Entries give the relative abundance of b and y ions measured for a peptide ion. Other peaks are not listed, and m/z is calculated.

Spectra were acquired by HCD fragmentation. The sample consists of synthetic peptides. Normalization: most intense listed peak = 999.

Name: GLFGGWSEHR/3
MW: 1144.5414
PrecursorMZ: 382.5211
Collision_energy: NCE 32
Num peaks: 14
156.593 10 y2(2+)
171.113 165 b2
175.119 356 y1
264.630 43 y4(2+)
312.178 629 y2
357.670 105 y5(2+)
386.180 123 y6(2+)
414.691 286 y7(2+)
441.220 218 y3
488.225 66 y8(2+)
528.253 999 y4
714.332 159 y5
771.353 301 y6
828.375 553 y7

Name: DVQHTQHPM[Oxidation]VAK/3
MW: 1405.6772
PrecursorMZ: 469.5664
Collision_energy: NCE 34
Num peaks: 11
147.113 999 y1
215.103 304 b2
218.150 200 y2
317.218 227 y3
464.239 242 y8(2+)
472.223 242 b8(2+)
532.769 241 y9(2+)
545.740 249 b9(2+)
561.307 625 y5
709.326 234 b6
846.385 208 b7

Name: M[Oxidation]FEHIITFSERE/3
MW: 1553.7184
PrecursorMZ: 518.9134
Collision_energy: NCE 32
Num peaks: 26
148.060 194 y1
217.106 5 y3(2+)
260.622 22 y4(2+)
281.110 36 b4(2+)
295.111 45 b2
304.162 104 y2
334.156 51 y5(2+)
337.652 68 b5(2+)
384.680 12 y6(2+)
394.194 14 b6(2+)
424.154 83 b3
433.204 121 y3
444.718 23 b7(2+)
520.236 799 y4
561.213 449 b4
566.293 48 y9(2+)
630.815 11 y10(2+)
667.305 625 y5
674.297 278 b5
704.340 39 b11(2+)
704.349 39 y11(2+)
768.352 999 y6
787.381 64 b6
881.436 206 y7
888.428 27 b7
994.520 44 y8

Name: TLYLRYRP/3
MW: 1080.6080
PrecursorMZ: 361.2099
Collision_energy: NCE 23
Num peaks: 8
116.071 30 y1
215.139 36 b2
272.172 19 y2
352.714 70 y5(2+)
434.245 999 y6(2+)
490.787 428 y7(2+)
491.286 251 b4
591.336 23 y4

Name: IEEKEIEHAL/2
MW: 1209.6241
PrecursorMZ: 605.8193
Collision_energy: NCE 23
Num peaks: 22
132.102 12 y1
203.139 67 y2
243.134 246 b2
340.198 118 y3
372.177 74 b3
420.235 19 y7(2+)
469.241 79 y4
484.756 411 y8(2+)
500.271 38 b4
504.753 611 b8(2+)
540.272 999 b9(2+)
549.277 419 y9(2+)
582.325 64 y5
629.314 80 b5
711.367 132 y6
742.398 63 b6
839.462 97 y7
871.441 157 b7
968.505 258 y8
1008.500 93 b8
1079.537 16 b9
1097.547 75 y9

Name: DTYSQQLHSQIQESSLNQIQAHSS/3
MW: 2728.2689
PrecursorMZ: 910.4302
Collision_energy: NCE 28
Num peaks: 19
217.082 435 b2
330.141 419 y3
380.145 153 b3
529.237 515 y5
594.768 192 b10(2+)
642.321 639 y6
651.310 256 b11(2+)
715.339 462 b12(2+)
770.379 236 y7
779.860 348 b13(2+)
878.927 999 y16(2+)
884.422 847 y8
973.437 312 b8
997.506 548 y9
1044.485 223 b18(2+)
1084.538 269 y10
1171.570 375 y11
1188.528 351 b10
1301.612 535 b11

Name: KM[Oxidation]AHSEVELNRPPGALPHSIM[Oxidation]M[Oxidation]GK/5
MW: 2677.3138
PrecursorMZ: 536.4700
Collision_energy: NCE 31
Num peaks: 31
147.113 294 y1
204.134 186 y2
234.108 71 b6(3+)
242.620 266 b4(2+)
279.132 65 y7(3+)
286.136 232 b5(2+)
310.145 187 b8(3+)
350.658 787 b6(2+)
351.170 398 y3
400.192 410 b7(2+)
437.887 157 b11(3+)
464.713 217 b8(2+)
466.720 526 y8(2+)
484.234 324 b4
498.205 183 y4
521.596 145 b14(3+)
545.275 481 b15(3+)
546.613 276 y15(3+)
582.970 207 b16(3+)
584.308 606 y16(3+)
627.322 999 y17(3+)
635.818 178 y12(2+)
660.345 631 y18(3+)
661.007 344 b18(3+)
684.344 278 y13(2+)
698.321 685 y6
700.308 257 b6
703.359 204 y19(3+)
817.409 586 b15(2+)
873.951 211 b16(2+)
932.433 194 y8